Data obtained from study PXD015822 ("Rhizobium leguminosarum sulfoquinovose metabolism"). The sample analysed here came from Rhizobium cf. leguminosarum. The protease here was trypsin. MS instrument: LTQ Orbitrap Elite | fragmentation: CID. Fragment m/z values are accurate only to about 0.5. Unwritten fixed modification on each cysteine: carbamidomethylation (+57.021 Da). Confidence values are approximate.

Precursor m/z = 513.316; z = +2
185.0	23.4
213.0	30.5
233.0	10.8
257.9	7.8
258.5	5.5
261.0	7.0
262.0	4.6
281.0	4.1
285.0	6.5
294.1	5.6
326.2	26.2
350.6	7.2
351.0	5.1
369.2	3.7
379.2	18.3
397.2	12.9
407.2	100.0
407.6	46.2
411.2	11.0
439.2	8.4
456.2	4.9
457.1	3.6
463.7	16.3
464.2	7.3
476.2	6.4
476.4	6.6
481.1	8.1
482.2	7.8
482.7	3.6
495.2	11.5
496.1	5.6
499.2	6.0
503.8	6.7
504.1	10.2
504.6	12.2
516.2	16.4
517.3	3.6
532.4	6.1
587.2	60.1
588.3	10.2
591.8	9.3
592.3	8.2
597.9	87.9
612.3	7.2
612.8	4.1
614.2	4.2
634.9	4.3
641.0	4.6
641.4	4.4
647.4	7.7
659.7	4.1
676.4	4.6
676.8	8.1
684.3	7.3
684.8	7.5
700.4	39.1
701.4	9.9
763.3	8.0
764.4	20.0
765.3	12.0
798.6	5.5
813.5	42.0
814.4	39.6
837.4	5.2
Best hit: VILLAHFGR
How sure: 99%
Intensity explained: 48% | Neutral mass: 1024.617 Da | Residues whose order the peaks leave open: F7-R9
Peaks accounted for: {"407.2": "y7 2+", "587.2": "y5", "813.5": "y7", "700.4": "y6", "213.0": "b2", "326.2": "b3", "185.0": "a2", "379.2": "y3", "516.2": "y4", "463.7": "y8 2+", "588.3": "y5 isotope", "504.1": "precursor-H2O 2+", "701.4": "y6 isotope", "439.2": "b4", "647.4": "b6", "499.2": "y4-NH3", "294.1": "y5 2+", "517.3": "y4 isotope"}